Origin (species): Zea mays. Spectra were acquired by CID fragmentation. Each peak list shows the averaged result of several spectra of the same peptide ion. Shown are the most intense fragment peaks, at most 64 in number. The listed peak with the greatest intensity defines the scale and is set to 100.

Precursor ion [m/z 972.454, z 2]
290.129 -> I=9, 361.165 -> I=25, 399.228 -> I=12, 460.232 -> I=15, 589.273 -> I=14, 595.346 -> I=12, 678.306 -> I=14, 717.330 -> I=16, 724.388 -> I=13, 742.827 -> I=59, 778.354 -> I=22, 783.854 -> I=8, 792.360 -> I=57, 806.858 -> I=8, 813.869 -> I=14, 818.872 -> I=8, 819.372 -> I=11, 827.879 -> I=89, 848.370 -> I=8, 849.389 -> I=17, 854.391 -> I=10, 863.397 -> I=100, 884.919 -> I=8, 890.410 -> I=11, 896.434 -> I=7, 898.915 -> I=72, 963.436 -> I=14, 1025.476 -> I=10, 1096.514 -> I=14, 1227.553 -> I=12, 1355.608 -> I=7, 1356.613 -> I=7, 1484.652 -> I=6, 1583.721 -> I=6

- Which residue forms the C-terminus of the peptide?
  Residue: glutamate (E).

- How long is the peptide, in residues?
  It contains 18 residues.

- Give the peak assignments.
  290.13 = y3 +AAE | 361.17 = y4 +A | 460.23 = y5 +V | 589.27 = y6 +E | 717.33 = y7 +Q | 848.37 = y8 +M | 399.23 = b3 +LER | 595.35 = b5 +PV | 724.39 = b6 +E | 896.43 = b8 +GD | 1025.48 = b9 +E | 1096.51 = b10 +A | 1227.55 = b11 +M | 1355.61 = b12 +Q | 678.31 = b12(2+) | 1484.65 = b13 +E | 742.83 = b13(2+) | 1583.72 = b14 +V | 792.36 = b14(2+) | 827.88 = b15(2+) +A | 863.40 = b16(2+) +A | 898.92 = b17(2+) +A | 783.85 = b14-17(2+) | 818.87 = b15-18(2+) | 819.37 = b15-17(2+) | 854.39 = b16-18(2+) | 890.41 = b17-17(2+) | 963.44 = prec-18(2+) | 1356.61 = b12 M+1

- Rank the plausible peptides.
  LERPVEGDEAMQEVAAAE (prob. 0.99)